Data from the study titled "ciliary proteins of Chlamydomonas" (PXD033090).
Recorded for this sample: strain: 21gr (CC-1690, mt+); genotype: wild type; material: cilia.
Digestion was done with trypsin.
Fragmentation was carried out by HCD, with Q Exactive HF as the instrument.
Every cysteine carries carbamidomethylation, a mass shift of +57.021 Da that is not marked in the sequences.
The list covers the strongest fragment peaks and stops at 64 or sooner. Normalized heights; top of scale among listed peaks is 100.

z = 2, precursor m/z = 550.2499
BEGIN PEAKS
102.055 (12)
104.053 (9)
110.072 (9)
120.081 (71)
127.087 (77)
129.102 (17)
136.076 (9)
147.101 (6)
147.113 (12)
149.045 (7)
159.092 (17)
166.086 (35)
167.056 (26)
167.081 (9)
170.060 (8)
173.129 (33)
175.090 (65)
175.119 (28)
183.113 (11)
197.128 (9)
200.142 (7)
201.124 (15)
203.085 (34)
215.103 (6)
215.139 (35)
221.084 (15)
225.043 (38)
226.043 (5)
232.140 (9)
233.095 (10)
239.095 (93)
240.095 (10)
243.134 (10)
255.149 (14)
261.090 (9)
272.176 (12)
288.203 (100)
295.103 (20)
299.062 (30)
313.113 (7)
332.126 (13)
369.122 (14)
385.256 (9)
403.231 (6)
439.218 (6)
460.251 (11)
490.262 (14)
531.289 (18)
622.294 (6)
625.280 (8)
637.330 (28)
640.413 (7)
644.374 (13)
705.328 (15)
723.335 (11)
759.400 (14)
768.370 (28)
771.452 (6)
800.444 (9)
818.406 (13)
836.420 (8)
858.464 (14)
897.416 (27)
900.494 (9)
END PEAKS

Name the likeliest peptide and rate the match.
AMEMFSDLR
Conf.: 0.99
Runners-up: none found

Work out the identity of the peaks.
102.055 immonium E
104.053 immonium M
120.081 immonium F
175.090 a2
175.119 y1
203.085 b2
288.203 y2
332.126 b3
403.231 y3
490.262 y4
637.330 y5
768.370 y6
897.416 y7

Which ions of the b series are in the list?
b2 and b3.

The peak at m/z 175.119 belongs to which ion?
m/z 175.119 represents y1, namely the last residue (R), charge 1+.